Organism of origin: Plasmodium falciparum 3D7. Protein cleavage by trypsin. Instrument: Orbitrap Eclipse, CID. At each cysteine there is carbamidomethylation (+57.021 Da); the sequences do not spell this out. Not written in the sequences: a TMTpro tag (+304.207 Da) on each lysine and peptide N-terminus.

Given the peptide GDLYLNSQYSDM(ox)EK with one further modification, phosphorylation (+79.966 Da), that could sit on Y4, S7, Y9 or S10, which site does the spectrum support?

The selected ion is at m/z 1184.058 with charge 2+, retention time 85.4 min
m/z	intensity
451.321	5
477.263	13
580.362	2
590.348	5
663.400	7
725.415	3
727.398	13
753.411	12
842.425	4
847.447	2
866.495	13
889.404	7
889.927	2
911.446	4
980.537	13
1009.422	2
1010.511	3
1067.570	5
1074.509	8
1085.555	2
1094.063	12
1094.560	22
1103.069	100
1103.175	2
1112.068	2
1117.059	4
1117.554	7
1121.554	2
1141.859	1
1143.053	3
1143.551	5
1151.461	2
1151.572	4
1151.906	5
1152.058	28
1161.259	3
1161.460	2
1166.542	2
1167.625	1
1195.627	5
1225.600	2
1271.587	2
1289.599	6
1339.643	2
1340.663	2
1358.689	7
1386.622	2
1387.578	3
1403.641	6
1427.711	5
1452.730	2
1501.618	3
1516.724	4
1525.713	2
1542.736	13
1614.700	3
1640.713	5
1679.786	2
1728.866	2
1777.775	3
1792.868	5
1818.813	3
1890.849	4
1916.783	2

GDLYLNSQYS(ph)DM(ox)EK, with S10 as the site. The fragment evidence, y5 at 1009.422 and b9 at 1358.689, agrees with S10 but not with Y9. Evidence: b7 at 1067.570, b8 at 1195.627 and b9 at 1358.689. Fits S10. Does not fit S7. S10 fits b4 at 753.411, b5 at 866.495 and b6 at 980.537; the alternative, Y4, fails to.

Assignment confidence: near certain
Peaks accounted for:
451.321	y1
580.362	y2
727.398	y3
842.425	y4
1009.422	y5
1387.578	y8
1501.618	y9
1614.700	y10
1777.775	y11
1890.849	y12
477.263	b2
590.348	b3
753.411	b4
866.495	b5
980.537	b6
1067.570	b7
1195.627	b8
1358.689	b9
1640.713	b11
1916.783	b13
663.400	y3-CH4SO
911.446	y5-H3PO4
1074.509	y6-H3PO4
1289.599	y8-H3PO4
1403.641	y9-H3PO4
1516.724	y10-H3PO4
1679.786	y11-H3PO4
1792.868	y12-H3PO4
1427.711	b10-H3PO4
1542.736	b11-H3PO4
1818.813	b13-H3PO4
725.415	a4
1152.058	precursor-CH4SO 2+